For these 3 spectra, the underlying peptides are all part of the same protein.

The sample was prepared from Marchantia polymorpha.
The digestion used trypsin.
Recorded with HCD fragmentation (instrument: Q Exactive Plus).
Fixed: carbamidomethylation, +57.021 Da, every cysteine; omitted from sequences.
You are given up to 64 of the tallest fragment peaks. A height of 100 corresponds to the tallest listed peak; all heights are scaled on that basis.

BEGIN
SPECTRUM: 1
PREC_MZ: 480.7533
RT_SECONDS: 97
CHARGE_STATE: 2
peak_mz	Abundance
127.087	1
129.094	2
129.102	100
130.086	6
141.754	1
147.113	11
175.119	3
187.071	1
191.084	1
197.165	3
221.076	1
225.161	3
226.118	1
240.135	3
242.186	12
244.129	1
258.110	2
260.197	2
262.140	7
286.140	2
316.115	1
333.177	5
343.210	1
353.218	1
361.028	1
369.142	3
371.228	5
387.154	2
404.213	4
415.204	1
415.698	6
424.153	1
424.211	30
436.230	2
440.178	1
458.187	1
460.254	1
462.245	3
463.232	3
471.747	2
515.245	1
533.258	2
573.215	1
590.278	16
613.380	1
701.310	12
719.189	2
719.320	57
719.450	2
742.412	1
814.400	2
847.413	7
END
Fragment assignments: 147.113 = y1, 262.140 = y2, 333.177 = y3, 404.213 = y4, 533.258 = y5, 590.278 = y6, 719.320 = y7, 847.413 = y8, 424.211 = y8^2, 242.186 = b2, 371.228 = b3, 814.400 = b8, 129.102 = y1-H2O, 130.086 = y1-NH3, 244.129 = y2-H2O, 515.245 = y5-H2O, 701.310 = y7-H2O, 415.204 = y8-H2O^2, 415.698 = y8-NH3^2, 225.161 = b2-NH3, 353.218 = b3-H2O, 471.747 = prec-H2O^2, 187.071 = internal EG, 258.110 = internal GEA, 316.115 = internal EGE, 387.154 = internal EGEA
Sequence: LKEGEAADK, 99%

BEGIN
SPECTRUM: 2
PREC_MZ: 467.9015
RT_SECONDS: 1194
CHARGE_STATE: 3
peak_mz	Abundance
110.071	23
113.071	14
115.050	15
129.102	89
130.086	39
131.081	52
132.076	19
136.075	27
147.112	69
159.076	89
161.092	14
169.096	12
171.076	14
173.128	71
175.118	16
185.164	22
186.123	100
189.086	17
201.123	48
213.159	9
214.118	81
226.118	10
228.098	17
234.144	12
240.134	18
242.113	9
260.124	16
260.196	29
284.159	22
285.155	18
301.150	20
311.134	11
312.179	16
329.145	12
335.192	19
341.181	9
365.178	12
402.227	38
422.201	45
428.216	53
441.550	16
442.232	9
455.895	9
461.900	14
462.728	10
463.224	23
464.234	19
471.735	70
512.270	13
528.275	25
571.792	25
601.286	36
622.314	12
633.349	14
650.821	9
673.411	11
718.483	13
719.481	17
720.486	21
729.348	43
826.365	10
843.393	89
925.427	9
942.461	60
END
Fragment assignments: 147.112 = y1, 234.144 = y2, 335.192 = y3, 464.234 = y4, 601.286 = y5, 301.150 = y5^2, 729.348 = y7, 365.178 = y7^2, 843.393 = y8, 422.201 = y8^2, 942.461 = y9, 471.735 = y9^2, 528.275 = y10^2, 571.792 = y11^2, 622.314 = y12^2, 650.821 = y13^2, 159.076 = b2, 260.124 = b3, 129.102 = y1-H2O, 130.086 = y1-NH3, 826.365 = y8-NH3, 925.427 = y9-NH3, 462.728 = y9-H2O^2, 463.224 = y9-NH3^2, 242.113 = b3-H2O, 329.145 = b4-H2O, 442.232 = b5-H2O, 131.081 = a2, 461.900 = prec-H2O^3, 161.092 = internal TS-CO, 171.076 = internal TS-H2O, 173.128 = internal SI-CO, 185.164 = internal IV-CO, 186.123 = internal VN-CO, 189.086 = internal TS, 201.123 = internal SI, 213.159 = internal IV, 214.118 = internal VN, 110.071 = immonium H
Sequence: TGTSIVNGAHETSK, 90%

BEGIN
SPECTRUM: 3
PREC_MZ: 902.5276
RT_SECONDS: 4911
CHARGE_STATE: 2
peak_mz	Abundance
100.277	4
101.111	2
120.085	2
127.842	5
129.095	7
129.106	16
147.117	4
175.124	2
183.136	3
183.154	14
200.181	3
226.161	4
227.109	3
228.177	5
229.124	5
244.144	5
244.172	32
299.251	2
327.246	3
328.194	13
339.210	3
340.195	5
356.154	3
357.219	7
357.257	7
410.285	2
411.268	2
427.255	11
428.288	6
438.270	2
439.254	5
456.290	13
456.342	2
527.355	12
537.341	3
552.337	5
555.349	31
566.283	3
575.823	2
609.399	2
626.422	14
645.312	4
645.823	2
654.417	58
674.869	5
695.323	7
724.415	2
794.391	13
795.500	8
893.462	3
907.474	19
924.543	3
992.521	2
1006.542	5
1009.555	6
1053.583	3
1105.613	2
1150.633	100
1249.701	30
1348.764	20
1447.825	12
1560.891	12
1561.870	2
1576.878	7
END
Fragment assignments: 795.500 = y7, 924.543 = y8, 1053.583 = y9, 1150.633 = y10, 575.823 = y10^2, 1249.701 = y11, 1348.764 = y12, 1576.878 = y14, 357.219 = b3, 456.290 = b4, 555.349 = b5, 654.417 = b6, 1009.555 = b9, 674.869 = b12^2, 1447.825 = b13, 724.415 = b13^2, 1560.891 = b14, 438.270 = b4-H2O, 439.254 = b4-NH3, 537.341 = b5-H2O, 992.521 = b9-NH3, 428.288 = a4, 527.355 = a5, 626.422 = a6, 427.255 = internal VEVV, 552.337 = internal PLEVL, 566.283 = internal PEEPL, 695.323 = internal PEEPLE
Sequence: KVEVVVPEEPLEVLPK, 99%

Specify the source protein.
W2 domain-containing protein (AXG93_685s1060, A0A176WF14).

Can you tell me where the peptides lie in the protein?
TGTSIVNGAHETSK (211-224), LKEGEAADK (304-312), KVEVVVPEEPLEVLPK (414-429).

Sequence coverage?
39 of 588 residues covered (7%).